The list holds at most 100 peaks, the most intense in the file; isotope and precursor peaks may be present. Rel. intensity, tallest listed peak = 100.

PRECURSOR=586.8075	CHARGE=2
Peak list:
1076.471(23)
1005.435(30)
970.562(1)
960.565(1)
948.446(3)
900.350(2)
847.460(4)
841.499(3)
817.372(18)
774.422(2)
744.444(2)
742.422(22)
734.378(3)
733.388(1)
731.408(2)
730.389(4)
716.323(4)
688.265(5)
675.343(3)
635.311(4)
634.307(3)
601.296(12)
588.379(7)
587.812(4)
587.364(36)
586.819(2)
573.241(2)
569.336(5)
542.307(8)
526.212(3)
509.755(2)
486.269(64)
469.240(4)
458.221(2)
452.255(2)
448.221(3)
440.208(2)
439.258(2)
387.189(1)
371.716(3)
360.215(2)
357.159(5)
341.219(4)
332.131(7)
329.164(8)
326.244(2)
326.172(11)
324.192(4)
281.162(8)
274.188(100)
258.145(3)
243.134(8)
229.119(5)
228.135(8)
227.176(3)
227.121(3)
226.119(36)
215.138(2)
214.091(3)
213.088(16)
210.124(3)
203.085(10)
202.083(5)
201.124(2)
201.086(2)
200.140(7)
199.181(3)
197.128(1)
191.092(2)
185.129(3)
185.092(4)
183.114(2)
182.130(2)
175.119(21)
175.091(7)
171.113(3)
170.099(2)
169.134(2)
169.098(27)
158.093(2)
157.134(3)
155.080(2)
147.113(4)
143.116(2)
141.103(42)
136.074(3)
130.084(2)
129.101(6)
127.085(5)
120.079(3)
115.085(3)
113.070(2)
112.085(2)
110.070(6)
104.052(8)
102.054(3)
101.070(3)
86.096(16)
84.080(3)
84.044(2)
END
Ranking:
  AMEVPGVQSVR (prob. 95%)
Modifications: none; Elemental formula: C49H85N15O16S; Theoretical neutral mass: 1171.6019 Da; Intensity explained: 27%; Bond coverage: 5 of 10; Measured neutral mass: 1171.600 Da
Fragment ions: {"84.044": "immonium E-18", "101.070": "immonium Q", "102.054": "immonium E", "104.052": "immonium M", "158.093": "y1-17", "175.091": "a2", "175.119": "y1", "203.085": "b2", "274.188": "y2", "326.172": "internal EVP", "332.131": "b3", "371.716": "y7^2", "469.240": "internal PGVQS", "742.422": "y7", "841.499": "y8"}

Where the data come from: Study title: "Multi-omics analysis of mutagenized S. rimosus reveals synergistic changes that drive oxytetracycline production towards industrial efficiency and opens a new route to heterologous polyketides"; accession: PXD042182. Derived from Streptomyces rimosus subsp. rimosus. Sample details: material: cells. Protease used: trypsin. The instrument used was Q Exactive HF. Peaks come from MaxQuant's processed lists, in which most multiply charged fragments are given as 1+.